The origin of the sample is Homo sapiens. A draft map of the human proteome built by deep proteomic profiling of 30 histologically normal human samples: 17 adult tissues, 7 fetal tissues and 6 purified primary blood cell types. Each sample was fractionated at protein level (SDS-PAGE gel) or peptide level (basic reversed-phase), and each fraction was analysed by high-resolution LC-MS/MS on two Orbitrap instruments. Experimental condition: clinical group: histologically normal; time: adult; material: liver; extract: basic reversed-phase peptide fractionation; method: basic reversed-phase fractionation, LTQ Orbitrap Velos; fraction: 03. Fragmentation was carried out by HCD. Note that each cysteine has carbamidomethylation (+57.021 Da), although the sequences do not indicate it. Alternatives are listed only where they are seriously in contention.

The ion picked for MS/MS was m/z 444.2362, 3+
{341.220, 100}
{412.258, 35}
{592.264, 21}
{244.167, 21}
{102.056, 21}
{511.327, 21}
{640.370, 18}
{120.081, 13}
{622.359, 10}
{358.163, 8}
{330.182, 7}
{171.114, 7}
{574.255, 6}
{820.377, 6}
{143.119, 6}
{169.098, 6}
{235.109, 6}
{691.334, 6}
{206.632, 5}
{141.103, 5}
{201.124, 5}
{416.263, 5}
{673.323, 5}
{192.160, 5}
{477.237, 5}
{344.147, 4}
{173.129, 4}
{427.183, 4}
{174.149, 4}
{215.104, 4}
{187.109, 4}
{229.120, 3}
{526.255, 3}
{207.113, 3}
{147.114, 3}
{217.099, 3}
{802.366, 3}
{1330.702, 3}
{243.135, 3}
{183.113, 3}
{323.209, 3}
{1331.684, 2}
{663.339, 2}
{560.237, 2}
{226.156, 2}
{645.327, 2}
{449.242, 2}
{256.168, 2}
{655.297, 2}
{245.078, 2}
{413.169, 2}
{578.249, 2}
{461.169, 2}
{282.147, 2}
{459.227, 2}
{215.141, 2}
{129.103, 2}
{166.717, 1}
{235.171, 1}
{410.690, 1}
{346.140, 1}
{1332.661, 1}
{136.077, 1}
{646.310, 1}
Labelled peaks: 147.114 (y1 +K), 244.167 (y2 +P), 341.220 (y3 +P), 171.114 (y3^2), 412.258 (y4 +A), 206.632 (y4^2), 511.327 (y5 +V), 256.168 (y5^2), 640.370 (y6 +E), 235.109 (b2 +FS), 477.237 (b4 +IE), 592.264 (b5 +D), 691.334 (b6 +V), 820.377 (b7 +E), 129.103 (y1-H2O), 226.156 (y2-H2O), 323.209 (y3-H2O), 622.359 (y6-H2O), 217.099 (b2-H2O), 330.182 (b3-H2O), 459.227 (b4-H2O), 574.255 (b5-H2O), 673.323 (b6-H2O), 802.366 (b7-H2O), 207.113 (a2), 449.242 (a4), 663.339 (a6), 1330.702 (parent), 141.103 (internal-AP-CO), 169.098 (internal-AP), 173.129 (internal-SI-CO), 183.113 (internal-SI-H2O), 187.109 (internal-DV-CO), 201.124 (internal-SI), 215.104 (internal-DV), 215.141 (internal-IE-CO), 229.120 (internal-VE), 243.135 (internal-IE), 245.078 (internal-ED), 344.147 (internal-EDV), 358.163 (internal-IED), 102.056 (immonium E), 120.081 (immonium F)
Interpretation: FSIEDVEVAPPK
Probability correct: 99%
Lower-ranked matches: n/a
Formula: C61H95N13O20
Calculated monoisotopic mass: 1329.6816 Da
Mass error: +3.9 ppm
Protein match: All-trans-retinol dehydrogenase [NAD(+)] ADH1B (ADH1B, P00325)
Measured neutral mass: 1329.687 Da